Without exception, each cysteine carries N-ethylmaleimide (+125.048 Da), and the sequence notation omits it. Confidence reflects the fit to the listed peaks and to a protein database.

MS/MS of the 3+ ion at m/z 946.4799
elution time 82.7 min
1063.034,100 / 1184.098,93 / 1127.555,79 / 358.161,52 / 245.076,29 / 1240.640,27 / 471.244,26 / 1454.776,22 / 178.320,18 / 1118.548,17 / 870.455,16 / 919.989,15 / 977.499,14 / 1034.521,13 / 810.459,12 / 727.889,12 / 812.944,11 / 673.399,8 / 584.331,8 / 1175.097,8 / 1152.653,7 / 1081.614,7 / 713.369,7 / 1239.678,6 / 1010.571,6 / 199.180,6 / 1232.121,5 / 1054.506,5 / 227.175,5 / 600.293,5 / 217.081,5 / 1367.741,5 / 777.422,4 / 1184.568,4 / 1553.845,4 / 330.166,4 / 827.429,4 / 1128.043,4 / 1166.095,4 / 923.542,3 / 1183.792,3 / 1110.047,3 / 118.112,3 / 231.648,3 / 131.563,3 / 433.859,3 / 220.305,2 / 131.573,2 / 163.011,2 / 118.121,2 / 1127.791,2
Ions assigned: y6 673.399; y7 810.459; y8 923.542; y9 1010.571; y10 1081.614; y11 1152.653; y12 1239.678; y13 1367.741; y14 1454.776; y14++ 727.889; y15 1553.845; y15++ 777.422; y16++ 812.944; y17++ 870.455; y18++ 919.989; y19++ 977.499; y20++ 1034.521; y21++ 1063.034; y22++ 1127.555; y23++ 1184.098; y24++ 1240.640; y24+++ 827.429; b2 245.076; b3 358.161; b4 471.244; b5 584.331; b6 713.369; y22-H2O++ 1118.548; y23-H2O++ 1175.097; y24-NH3++ 1232.121; a2 217.081; a3 330.166; int. II-CO 199.180; int. II 227.175
ID: DEIILEGNDVDAVSQSAASIHGQTLVR - very strong
PTMs: none
Elemental formula: C119H197N35O45
Calculated monoisotopic mass: 2836.4203 Da
Matched intensity: 90%
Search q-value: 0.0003
Neutral mass: 2836.418 Da

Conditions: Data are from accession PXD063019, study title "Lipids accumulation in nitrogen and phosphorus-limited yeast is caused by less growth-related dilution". Organisms in this study: Yarrowia lipolytica and Rhodotorula toruloides. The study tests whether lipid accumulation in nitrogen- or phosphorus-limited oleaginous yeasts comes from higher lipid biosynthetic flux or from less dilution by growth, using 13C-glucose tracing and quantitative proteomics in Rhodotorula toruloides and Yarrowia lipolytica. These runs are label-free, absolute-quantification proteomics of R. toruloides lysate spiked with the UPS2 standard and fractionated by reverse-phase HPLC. Sample details: strain: IFO0880; material: cells; method: label-free data-dependent acquisition, Orbitrap Fusion Lumos. Enzyme used for proteolysis: trypsin. These are HCD spectra.